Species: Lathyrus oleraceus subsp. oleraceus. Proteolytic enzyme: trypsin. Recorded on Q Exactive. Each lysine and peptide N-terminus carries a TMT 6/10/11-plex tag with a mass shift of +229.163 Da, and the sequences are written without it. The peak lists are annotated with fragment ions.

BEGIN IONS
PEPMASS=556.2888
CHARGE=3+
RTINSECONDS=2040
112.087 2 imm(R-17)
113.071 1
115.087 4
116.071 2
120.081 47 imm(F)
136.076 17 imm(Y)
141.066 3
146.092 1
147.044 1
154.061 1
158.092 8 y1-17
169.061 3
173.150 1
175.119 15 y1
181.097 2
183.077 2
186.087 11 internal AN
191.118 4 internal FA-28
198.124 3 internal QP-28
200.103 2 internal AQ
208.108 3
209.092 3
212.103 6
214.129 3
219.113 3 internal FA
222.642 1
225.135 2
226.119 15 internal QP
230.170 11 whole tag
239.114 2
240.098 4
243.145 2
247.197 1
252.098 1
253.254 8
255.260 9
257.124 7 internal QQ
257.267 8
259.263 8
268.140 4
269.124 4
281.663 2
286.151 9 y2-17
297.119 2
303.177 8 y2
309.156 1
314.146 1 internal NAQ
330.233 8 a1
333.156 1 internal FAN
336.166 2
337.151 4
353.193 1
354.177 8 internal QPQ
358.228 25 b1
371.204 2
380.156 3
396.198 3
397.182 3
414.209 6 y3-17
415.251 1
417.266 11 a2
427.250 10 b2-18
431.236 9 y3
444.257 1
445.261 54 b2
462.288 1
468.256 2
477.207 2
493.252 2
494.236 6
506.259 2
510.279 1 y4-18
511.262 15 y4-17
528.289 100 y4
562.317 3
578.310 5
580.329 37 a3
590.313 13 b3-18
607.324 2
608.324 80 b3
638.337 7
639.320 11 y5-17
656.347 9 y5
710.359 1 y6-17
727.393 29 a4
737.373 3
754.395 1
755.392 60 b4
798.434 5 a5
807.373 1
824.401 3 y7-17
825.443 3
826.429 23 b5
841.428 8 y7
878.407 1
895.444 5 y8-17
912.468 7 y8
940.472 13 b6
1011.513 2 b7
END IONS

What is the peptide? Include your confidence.
QSYFANAQPQQR, probability 99%

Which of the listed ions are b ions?
b1, b2, b3, b4, b5, b6 and b7.

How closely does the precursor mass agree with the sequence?
The theoretical value, m/z 556.2881, yields a relative error of +1.2 ppm.

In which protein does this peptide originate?
Provicilin (P02855, Pisum sativum), residues 246 to 257 (shared; other genes: 5).